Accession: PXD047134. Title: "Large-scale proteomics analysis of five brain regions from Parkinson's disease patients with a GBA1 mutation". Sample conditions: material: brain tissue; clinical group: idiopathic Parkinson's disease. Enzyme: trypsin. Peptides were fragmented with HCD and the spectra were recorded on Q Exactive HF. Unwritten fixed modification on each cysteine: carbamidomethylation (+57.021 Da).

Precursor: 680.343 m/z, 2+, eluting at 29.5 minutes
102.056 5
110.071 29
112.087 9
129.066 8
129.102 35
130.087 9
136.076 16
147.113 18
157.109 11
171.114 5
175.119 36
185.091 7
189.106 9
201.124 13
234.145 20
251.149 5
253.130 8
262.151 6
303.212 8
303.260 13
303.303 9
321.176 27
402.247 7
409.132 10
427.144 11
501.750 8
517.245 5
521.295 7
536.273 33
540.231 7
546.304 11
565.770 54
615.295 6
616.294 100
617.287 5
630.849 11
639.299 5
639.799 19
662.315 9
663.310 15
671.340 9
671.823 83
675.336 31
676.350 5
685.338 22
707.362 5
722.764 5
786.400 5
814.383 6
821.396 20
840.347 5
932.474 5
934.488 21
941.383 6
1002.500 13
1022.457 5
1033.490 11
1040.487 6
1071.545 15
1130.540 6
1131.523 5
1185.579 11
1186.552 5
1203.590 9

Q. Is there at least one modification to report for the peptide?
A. Modifications to report: none.

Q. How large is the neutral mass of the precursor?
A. 1358.671 Da, which is the difference m/z − 1.00728 multiplied by 2.

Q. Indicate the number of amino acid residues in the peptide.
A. The peptide has 11 residues.

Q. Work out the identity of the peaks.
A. 175.119 y(1) +R; 402.247 y(3) +LN; 546.304 y(5) +SG; 675.336 y(6) +E; 1203.590 y(10); 685.338 b(5); 814.383 b(6) +E; 536.273 b(9)++ +SGL; 1185.579 b(10) +N; 157.109 y(1)-H2O; 1186.552 y(10)-NH3; 671.340 parent-H2O++; 671.823 parent-NH3++; 102.056 immonium E; 110.071 immonium H; 112.087 immonium R-NH3; 136.076 immonium Y

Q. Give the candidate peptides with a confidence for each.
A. RYLHDESGLNR
Confidence: 99%

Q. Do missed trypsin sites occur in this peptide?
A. 1, on the C-terminal side of R1.